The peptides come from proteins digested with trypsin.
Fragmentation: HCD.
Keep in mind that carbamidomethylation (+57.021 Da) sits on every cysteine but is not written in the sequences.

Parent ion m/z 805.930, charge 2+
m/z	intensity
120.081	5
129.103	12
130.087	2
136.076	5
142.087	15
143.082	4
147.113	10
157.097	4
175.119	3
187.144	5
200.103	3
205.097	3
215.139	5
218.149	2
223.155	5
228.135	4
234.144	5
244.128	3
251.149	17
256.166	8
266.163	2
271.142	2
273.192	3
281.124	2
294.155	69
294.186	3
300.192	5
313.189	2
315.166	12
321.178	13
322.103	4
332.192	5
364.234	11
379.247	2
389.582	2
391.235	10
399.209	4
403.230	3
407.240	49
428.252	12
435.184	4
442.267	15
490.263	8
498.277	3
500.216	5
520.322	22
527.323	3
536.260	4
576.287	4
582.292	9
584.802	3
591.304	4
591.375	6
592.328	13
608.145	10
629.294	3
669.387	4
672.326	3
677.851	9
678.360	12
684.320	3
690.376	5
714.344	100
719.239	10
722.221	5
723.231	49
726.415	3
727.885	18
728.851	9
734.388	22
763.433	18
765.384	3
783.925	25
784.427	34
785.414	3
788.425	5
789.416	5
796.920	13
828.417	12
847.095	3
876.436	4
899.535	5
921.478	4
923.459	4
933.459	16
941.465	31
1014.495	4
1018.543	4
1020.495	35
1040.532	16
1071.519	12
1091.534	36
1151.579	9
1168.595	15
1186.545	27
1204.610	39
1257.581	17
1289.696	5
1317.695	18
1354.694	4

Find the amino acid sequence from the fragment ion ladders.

The precursor at m/z 805.930 with charge 2+ has a neutral mass of 1609.845 Da.

y fragments, read from the C-terminus, starting with one water and one proton (19.018):
y1 147.113: +128.095 = K
y2 218.149: +71.036 = A
y3 332.192: +114.043 = N
y4 403.230: +71.038 = A
y5 490.263: +87.033 = S
y6 591.304: +101.041 = T
y7 690.376: +99.072 = V
y? 876.436: +186.060 = possibly W, or A + D, or E + G (order not shown)
y? 933.459: +57.023 = G
y? 1020.495: +87.036 = S
y? 1091.534: +71.039 = A
y? 1204.610: +113.076 = L/I
y? 1317.695: +113.085 = L/I
Beyond the last y ion, up to the whole peptide (MH+): 293.16 = possibly H + R (order not shown)

From the N-terminus, the b series, with one proton (1.007) as its origin:
b? 157.097: +156.090 = possibly R, or G + V (order not shown)
b? 294.155: +137.058 = H
b? 407.240: +113.085 = L/I
b? 520.322: +113.082 = L/I
b? 921.478: +401.156 = an unassigned stretch

Together the steps give [gap 156.090]HLLASG[gap 186.060]VTSANAK, with each open stretch written as its mass. Any L could be I.

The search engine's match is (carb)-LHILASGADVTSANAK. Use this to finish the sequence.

Gap 156.090 -> (carb)-L (156.090)
Gap 186.060 -> AD (186.064)
The peptide's calculated mass is 1609.842 Da.

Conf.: 99%
Peak assignments: 129.103 (a1), 130.087 (y1-NH3), 147.113 (y1), 157.097 (b1), 218.149 (y2), 266.163 (a2), 294.155 (b2), 315.166 (y3-NH3), 332.192 (y3), 364.234 (int HIL), 379.247 (a3), 403.230 (y4), 407.240 (b3), 490.263 (y5), 520.322 (b4), 591.304 (y6), 690.376 (y7), 727.885 (y15++), 796.920 (parent-H2O++), 876.436 (y9), 921.478 (b9), 933.459 (y10), 1020.495 (y11), 1091.534 (y12), 1204.610 (y13), 1317.695 (y14)